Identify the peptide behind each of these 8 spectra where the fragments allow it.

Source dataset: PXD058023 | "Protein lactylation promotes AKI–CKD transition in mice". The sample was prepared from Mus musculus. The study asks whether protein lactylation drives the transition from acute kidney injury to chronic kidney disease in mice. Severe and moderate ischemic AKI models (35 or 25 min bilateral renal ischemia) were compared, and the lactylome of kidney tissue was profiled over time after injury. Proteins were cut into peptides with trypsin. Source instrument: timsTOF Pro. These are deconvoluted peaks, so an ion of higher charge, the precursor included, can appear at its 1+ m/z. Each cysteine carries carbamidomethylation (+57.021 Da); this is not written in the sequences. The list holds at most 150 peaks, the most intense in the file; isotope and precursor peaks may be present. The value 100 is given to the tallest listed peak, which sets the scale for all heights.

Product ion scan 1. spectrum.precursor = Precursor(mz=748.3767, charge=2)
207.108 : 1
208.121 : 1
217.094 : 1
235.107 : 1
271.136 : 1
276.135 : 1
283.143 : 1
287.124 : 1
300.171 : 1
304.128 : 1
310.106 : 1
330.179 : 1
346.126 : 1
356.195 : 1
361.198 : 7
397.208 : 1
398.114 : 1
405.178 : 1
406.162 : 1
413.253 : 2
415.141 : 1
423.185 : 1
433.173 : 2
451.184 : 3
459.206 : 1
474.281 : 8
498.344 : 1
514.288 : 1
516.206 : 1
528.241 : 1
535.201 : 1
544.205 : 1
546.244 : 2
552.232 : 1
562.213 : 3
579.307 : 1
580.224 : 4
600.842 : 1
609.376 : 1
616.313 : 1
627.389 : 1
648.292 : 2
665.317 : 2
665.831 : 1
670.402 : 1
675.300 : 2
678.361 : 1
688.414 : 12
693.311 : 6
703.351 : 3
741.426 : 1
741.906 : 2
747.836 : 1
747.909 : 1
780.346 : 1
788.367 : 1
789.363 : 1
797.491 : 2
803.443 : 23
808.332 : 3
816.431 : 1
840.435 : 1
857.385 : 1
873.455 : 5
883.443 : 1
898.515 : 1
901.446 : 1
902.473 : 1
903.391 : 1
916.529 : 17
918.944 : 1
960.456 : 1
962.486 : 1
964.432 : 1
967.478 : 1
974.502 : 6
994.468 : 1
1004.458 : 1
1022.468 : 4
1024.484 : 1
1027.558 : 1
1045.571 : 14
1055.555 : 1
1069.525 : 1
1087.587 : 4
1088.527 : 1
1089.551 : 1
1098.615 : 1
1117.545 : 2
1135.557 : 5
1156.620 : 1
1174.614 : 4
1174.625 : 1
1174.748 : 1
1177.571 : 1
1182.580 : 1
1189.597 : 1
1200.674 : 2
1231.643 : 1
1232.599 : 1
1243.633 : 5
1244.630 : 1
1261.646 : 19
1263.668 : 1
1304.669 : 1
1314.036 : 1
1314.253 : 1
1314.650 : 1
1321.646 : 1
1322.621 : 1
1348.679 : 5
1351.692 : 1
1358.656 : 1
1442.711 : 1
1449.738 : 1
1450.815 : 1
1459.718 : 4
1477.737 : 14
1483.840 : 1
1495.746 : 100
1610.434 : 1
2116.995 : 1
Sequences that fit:
  FSSEELDK(+86.04)LWR, 90%
Peak annotations: 235.107 [b2] | 300.171 [int. LW] | 304.128 [b3-H2O] | 346.126 [int. SEE] | 361.198 [y2] | 423.185 [a4] | 433.173 [b4-H2O] | 451.184 [b4] | 459.206 [int. SEEL] | 474.281 [y3] | 514.288 [y7-H2O^2+] | 552.232 [a5] | 562.213 [b5-H2O] | 580.224 [b5] | 665.317 [a6] | 665.831 [y10-H2O^2+] | 670.402 [y4-H2O] | 675.300 [b6-H2O] | 688.414 [y4] | 693.311 [b6] | 780.346 [a7] | 803.443 [y5] | 808.332 [b7] | 898.515 [y6-H2O] | 916.529 [y6] | 1004.458 [b8-H2O] | 1022.468 [b8] | 1027.558 [y7-H2O] | 1045.571 [y7] | 1117.545 [b9-H2O] | 1135.557 [b9] | 1174.614 [y8] | 1243.633 [y9-H2O] | 1244.630 [y9-H2O 13C] | 1261.646 [y9] | 1321.646 [b10] | 1348.679 [y10] | 1495.746 [precursor]

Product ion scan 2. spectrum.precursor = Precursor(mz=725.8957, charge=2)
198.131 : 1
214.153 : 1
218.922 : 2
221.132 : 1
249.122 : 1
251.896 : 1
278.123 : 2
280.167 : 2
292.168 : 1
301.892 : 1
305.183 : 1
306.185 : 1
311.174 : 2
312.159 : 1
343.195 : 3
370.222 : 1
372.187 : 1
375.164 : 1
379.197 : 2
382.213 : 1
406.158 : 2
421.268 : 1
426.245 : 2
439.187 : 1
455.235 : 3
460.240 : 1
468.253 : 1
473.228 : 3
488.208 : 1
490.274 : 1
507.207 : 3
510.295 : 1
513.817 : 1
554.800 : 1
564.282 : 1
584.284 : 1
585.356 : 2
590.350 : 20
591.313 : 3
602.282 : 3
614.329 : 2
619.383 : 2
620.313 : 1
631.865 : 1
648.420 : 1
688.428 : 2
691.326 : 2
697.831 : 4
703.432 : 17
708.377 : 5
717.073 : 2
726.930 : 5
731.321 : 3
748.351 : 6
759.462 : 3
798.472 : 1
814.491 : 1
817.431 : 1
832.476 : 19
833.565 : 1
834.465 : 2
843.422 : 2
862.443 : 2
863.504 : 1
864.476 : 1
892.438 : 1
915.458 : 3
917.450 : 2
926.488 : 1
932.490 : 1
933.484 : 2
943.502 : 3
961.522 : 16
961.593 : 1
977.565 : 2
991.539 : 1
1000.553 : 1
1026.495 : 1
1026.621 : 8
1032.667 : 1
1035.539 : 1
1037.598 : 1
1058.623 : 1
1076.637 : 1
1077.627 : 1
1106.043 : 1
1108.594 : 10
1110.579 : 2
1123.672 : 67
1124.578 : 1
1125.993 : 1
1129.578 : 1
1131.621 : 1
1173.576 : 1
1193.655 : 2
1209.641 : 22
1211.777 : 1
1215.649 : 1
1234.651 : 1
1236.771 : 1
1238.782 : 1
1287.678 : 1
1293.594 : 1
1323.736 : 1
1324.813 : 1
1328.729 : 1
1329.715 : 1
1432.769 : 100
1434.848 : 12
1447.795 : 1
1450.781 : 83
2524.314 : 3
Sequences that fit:
  QLTFEEIAK(+86.04)SAK, 55%
  QLTFEEIAKSAK(+86.04), 30%
Peak annotations (best match): 214.153 [a2] | 305.183 [y3] | 343.195 [b3] | 406.158 [int. FEE] | 490.274 [b4] | 507.207 [int. TFEE] | 554.800 [y9^2+] | 590.350 [y5] | 602.282 [b5-NH3] | 703.432 [y6] | 731.321 [b6-NH3] | 748.351 [b6] | 832.476 [y7] | 843.422 [b7-H2O] | 915.458 [b8-NH3] | 932.490 [b8] | 943.502 [y8-H2O] | 961.522 [y8] | 1108.594 [y9] | 1129.578 [b9-NH3] | 1209.641 [y10] | 1215.649 [b10-H2O] | 1450.781 [precursor]

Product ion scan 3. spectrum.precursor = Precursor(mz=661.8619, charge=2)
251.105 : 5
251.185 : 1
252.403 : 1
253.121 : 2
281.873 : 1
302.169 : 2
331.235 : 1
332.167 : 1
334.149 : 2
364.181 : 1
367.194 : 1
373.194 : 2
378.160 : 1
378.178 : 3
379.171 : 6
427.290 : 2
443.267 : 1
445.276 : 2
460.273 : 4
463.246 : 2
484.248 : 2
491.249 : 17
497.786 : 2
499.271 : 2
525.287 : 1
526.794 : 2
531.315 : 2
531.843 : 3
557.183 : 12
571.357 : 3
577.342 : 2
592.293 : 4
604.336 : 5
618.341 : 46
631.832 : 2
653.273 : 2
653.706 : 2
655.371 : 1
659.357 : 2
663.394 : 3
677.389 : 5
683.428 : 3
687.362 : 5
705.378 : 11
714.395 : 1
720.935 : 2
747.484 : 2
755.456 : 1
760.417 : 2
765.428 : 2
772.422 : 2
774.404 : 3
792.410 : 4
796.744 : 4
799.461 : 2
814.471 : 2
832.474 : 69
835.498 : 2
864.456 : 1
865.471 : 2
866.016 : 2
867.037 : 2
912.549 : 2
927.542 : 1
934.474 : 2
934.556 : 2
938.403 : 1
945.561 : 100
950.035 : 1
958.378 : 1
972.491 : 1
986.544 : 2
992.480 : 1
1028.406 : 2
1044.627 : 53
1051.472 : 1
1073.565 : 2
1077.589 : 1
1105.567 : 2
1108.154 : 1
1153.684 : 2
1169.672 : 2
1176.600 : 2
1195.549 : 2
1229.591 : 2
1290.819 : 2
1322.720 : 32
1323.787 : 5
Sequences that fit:
  DYVLK(+86.04)SAELAK, 90%
Peak annotations: 251.105 [a2] | 302.169 [int. K(+86.04)S] | 331.235 [y3] | 378.160 [b3] | 427.290 [int. VLK(+86.04)] | 460.273 [y4] | 491.249 [b4] | 531.315 [y5] | 604.336 [y10^2+] | 618.341 [y6] | 677.389 [a5] | 687.362 [b5-H2O] | 705.378 [b5] | 774.404 [b6-H2O] | 792.410 [b6] | 814.471 [y7-H2O] | 832.474 [y7] | 927.542 [y8-H2O] | 945.561 [y8] | 992.480 [b8] | 1044.627 [y9] | 1105.567 [b9] | 1176.600 [b10] | 1322.720 [precursor]

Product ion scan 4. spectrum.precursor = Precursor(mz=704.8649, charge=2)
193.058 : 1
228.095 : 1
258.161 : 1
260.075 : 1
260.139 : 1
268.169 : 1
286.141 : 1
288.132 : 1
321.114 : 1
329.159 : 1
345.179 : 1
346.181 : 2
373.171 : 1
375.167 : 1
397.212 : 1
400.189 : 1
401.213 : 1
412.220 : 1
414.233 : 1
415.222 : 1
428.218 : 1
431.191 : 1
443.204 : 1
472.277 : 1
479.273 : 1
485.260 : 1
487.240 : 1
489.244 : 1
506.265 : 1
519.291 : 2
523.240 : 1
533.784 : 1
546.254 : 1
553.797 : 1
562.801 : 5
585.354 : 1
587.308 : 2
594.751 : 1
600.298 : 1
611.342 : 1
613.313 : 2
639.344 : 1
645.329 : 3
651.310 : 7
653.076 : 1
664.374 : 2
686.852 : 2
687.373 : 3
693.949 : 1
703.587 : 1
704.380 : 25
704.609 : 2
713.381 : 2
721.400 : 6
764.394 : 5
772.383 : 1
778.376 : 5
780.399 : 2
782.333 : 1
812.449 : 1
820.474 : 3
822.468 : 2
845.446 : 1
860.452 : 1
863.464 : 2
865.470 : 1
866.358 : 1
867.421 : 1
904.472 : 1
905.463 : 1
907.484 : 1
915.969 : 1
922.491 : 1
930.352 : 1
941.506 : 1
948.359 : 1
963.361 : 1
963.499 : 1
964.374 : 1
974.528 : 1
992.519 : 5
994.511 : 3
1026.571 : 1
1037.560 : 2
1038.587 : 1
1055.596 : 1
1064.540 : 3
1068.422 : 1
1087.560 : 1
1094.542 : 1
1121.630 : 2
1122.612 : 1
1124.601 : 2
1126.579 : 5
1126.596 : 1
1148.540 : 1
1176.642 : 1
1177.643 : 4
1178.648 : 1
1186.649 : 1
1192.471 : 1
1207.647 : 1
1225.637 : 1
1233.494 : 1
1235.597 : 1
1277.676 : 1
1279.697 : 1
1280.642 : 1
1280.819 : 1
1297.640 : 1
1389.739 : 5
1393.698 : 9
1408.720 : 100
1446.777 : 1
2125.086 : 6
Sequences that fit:
  MK(+86.04)AEVLSYPER, 35%
Peak annotations: 329.159 [b2-NH3] | 346.181 [b2] | 400.189 [b3-NH3] | 401.213 [y3] | 546.254 [b4] | 639.344 [y10^2+] | 645.329 [b5] | 651.310 [y5] | 764.394 [y6] | 845.446 [b7] | 863.464 [y7] | 992.519 [y8] | 1087.560 [b9-H2O] | 1277.676 [y10] | 1408.720 [precursor]

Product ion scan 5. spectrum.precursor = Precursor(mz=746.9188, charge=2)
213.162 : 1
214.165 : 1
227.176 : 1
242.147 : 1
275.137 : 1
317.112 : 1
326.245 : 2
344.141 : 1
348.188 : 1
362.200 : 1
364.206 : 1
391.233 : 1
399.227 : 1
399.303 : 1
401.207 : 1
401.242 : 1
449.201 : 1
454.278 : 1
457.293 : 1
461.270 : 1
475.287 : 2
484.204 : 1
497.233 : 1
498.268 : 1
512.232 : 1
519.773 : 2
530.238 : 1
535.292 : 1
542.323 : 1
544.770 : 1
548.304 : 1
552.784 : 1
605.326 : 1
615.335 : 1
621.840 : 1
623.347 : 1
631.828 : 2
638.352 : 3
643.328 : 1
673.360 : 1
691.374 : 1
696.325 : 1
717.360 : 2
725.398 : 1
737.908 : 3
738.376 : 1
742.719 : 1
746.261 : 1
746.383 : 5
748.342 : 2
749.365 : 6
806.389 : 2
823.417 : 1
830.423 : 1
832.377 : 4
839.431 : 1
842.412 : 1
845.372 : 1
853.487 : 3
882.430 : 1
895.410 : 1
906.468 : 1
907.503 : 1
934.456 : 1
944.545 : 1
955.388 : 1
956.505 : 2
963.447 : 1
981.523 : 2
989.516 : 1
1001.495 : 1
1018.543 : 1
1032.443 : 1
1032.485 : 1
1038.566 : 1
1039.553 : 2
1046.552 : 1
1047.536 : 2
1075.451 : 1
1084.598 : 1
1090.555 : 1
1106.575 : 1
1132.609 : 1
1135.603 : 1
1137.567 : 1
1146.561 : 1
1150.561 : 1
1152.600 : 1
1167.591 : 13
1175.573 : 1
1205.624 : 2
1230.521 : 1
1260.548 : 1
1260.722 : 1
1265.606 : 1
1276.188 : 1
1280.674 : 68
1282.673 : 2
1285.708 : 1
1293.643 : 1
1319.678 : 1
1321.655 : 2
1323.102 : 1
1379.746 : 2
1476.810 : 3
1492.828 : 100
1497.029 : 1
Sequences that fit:
  LVLEGEK(+86.04)YLQSK, 90%
Peak annotations: 213.162 [b2] | 326.245 [b3] | 362.200 [y3] | 399.227 [int. VLEG] | 401.207 [int. GEK(+86.04)] | 475.287 [y4] | 519.773 [y8^2+] | 621.840 [b10-NH3^2+] | 623.347 [b6-H2O] | 631.828 [y10-H2O^2+] | 638.352 [y5] | 737.908 [precursor-H2O^2+] | 981.523 [y7] | 1018.543 [b8] | 1150.561 [y9-NH3] | 1167.591 [y9] | 1280.674 [y10] | 1379.746 [y11] | 1492.828 [precursor]

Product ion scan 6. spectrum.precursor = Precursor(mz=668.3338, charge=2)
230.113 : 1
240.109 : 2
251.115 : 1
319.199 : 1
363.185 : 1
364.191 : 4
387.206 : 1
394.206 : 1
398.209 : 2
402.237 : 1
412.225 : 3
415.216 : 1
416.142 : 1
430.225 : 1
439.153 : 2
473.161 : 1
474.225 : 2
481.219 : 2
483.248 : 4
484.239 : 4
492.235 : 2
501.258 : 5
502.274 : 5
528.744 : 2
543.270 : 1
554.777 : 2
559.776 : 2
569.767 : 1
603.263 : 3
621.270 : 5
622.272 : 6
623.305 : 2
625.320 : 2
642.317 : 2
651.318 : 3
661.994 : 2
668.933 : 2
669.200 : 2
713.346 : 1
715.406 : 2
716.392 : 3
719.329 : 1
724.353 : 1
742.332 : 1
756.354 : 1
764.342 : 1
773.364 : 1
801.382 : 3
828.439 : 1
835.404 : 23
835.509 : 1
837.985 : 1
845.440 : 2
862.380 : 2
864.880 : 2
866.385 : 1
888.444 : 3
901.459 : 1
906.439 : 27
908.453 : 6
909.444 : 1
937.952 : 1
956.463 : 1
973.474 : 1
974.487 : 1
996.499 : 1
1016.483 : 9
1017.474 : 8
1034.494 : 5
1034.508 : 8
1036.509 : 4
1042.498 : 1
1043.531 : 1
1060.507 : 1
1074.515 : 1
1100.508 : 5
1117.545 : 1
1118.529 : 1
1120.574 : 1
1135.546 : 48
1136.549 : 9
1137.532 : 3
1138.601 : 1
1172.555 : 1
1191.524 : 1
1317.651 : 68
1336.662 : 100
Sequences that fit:
  SLTQAK(+86.04)EESEK, 90%
Peak annotations: 363.185 [y3] | 412.225 [b4-H2O] | 415.216 [int. AK(+86.04)E] | 430.225 [b4] | 474.225 [y4-H2O] | 483.248 [b5-H2O] | 484.239 [b5-NH3] | 492.235 [y4] | 501.258 [b5] | 603.263 [y5-H2O] | 621.270 [y5] | 715.406 [b6] | 835.404 [y6] | 888.444 [y7-H2O] | 906.439 [y7] | 956.463 [b8-NH3] | 973.474 [b8] | 1016.483 [y8-H2O] | 1017.474 [y8-NH3] | 1034.494 [y8] | 1042.498 [b9-H2O] | 1060.507 [b9] | 1117.545 [y9-H2O] | 1118.529 [y9-NH3] | 1135.546 [y9] | 1136.549 [y9 13C]

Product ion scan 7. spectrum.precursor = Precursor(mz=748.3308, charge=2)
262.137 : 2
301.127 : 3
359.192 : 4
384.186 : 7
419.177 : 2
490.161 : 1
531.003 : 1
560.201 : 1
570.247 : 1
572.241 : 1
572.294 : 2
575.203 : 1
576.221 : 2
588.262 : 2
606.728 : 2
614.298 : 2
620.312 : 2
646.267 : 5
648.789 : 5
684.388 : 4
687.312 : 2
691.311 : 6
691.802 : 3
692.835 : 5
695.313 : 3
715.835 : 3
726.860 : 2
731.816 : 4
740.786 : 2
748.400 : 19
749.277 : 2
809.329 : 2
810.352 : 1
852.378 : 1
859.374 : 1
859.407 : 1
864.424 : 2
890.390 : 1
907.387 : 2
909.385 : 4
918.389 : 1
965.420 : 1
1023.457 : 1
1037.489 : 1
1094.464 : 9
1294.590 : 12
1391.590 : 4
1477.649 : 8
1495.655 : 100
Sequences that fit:
  NSK(+72.02)GEVYDGDPDK, 90%
Peak annotations: 262.137 [y2] | 359.192 [y3] | 384.186 [b3-H2O] | 570.247 [b5-H2O] | 588.262 [b5] | 646.267 [y6] | 691.311 [y12^2+] | 809.329 [y7] | 890.390 [y8-H2O] | 965.420 [b8] | 1094.464 [y10] | 1294.590 [y11] | 1495.655 [precursor]

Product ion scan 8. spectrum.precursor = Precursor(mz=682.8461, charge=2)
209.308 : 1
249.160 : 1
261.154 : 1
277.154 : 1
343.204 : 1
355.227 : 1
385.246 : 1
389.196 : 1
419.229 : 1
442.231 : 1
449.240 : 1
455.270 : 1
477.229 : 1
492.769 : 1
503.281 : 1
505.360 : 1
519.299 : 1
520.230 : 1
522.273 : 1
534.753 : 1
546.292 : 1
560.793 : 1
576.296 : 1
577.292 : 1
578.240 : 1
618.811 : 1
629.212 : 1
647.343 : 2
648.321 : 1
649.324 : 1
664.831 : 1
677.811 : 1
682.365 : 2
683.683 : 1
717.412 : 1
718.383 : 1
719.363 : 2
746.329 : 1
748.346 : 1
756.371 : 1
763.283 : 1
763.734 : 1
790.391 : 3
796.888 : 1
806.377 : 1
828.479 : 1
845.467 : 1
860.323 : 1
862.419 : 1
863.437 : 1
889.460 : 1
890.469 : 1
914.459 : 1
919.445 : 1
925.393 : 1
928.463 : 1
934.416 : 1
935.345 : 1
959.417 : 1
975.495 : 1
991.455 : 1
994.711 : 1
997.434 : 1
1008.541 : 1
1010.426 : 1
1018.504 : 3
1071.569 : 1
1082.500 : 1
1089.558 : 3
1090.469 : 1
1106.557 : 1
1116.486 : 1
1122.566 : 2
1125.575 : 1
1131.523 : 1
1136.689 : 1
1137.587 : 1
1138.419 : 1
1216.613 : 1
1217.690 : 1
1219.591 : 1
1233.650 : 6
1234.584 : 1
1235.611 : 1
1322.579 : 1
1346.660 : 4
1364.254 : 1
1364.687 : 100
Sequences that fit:
  MPQYQKELNK(+86.04), 30%
  MPQYQK(+86.04)ELNK, 5%
Peak annotations (best match): 520.230 [b4] | 717.412 [y5] | 845.467 [y6] | 1008.541 [y7] | 1018.504 [b8] | 1216.613 [y9-NH3] | 1233.650 [y9] | 1364.687 [precursor]